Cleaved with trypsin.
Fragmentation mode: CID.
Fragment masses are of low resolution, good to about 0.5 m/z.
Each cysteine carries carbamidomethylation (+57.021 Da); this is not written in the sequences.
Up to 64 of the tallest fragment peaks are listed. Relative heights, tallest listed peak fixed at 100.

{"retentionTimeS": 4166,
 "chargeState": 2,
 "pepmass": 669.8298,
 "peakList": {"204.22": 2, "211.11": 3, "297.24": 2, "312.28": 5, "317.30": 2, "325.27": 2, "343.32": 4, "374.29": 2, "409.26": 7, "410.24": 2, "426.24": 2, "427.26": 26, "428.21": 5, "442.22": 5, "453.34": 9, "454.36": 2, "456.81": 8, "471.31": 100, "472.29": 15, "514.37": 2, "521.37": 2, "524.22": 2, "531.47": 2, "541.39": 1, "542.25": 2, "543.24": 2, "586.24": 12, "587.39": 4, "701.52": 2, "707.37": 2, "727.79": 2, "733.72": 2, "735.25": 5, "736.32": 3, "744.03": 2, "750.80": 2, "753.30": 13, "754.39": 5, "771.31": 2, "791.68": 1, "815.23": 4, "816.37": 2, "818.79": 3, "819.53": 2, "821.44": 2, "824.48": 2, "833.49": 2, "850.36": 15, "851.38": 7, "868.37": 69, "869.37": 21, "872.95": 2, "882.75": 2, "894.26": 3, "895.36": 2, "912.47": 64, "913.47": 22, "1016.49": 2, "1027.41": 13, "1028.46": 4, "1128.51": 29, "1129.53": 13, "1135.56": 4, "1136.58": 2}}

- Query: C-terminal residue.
  Lysine, written K.

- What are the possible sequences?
  PLTDPNDDPGLGK, confident

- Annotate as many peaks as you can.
  - y5+, 471.31
- y6+, 586.24
- y9+, 912.47
- y9++, 456.81
- y10+, 1027.41
- y11+, 1128.51
- b2+, 211.11
- b3+, 312.28
- b4+, 427.26
- b7+, 753.30
- b8+, 868.37
- b11+, 1135.56
- y5-H2O+, 453.34
- b4-H2O+, 409.26
- b7-H2O+, 735.25
- b8-H2O+, 850.36
- b4-H2O+ isotope, 410.24
- b4+ isotope, 428.21
- y5+ isotope, 472.29
- y6+ isotope, 587.39
- b7+ isotope, 754.39
- b8+ isotope, 869.37
- y9+ isotope, 913.47
- y10+ isotope, 1028.46
- y11+ isotope, 1129.53
- b11+ isotope, 1136.58

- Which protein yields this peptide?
  Pseudouridine synthase (B9G79_00715, A0A1Z3N3Y8, Bdellovibrio bacteriovorus), residues 198 to 210.

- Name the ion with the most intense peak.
  m/z 471.31: y5+, the last 5 residues (PGLGK), charge 1+.

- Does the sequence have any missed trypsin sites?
  No, none.

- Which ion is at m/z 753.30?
  The annotation at m/z 753.30 is b7+, which stands for the first 7 residues (PLTDPND), charge 1+.